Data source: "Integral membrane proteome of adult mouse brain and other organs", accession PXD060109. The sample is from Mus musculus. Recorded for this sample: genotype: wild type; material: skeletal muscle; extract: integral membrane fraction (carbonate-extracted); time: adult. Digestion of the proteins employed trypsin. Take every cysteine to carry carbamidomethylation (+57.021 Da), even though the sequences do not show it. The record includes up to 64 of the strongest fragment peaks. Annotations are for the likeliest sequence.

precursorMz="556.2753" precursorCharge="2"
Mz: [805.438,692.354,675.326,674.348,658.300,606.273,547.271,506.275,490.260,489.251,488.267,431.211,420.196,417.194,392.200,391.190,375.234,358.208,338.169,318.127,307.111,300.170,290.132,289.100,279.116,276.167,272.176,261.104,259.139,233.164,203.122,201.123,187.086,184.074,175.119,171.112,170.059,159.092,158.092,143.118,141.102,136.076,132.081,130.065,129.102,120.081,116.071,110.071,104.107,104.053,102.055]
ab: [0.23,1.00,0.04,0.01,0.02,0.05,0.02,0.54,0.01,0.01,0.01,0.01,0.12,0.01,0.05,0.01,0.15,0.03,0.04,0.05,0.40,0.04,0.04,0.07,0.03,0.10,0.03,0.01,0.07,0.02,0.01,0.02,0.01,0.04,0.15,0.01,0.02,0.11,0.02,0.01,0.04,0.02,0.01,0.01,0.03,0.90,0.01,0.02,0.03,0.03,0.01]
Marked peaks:
y1: 175.119
y2: 276.167
y3: 375.234
y4: 506.275
y5: 692.354
y6: 805.438
b2: 307.111
b3: 420.196
b4: 606.273
y1-NH3: 158.092
y2-NH3: 259.139
y3-NH3: 358.208
y4-H2O: 488.267
y4-NH3: 489.251
y5-H2O: 674.348
y5-NH3: 675.326
y5-NH3 2+: 338.169
b2-H2O: 289.100
a2: 279.116
a3: 392.200
precursor-H2O 2+: 547.271
VT internal: 201.123
LW-CO internal: 272.176
WM-CO internal: 290.132
LW internal: 300.170
WM internal: 318.127
WMV internal: 417.194
LWM internal: 431.211
Imm-M: 104.053
Imm-F: 120.081
Imm-W: 159.092
Likeliest peptide: [Formyl]-MFLWMVTR
Conf.: 90%
Also possible: n/a
Chemical formula: C52H78N12O11S2
Calculated monoisotopic mass: 1110.5354 Da
Cleavages seen: 6 of 7
Order not shown by the fragments: M1-F2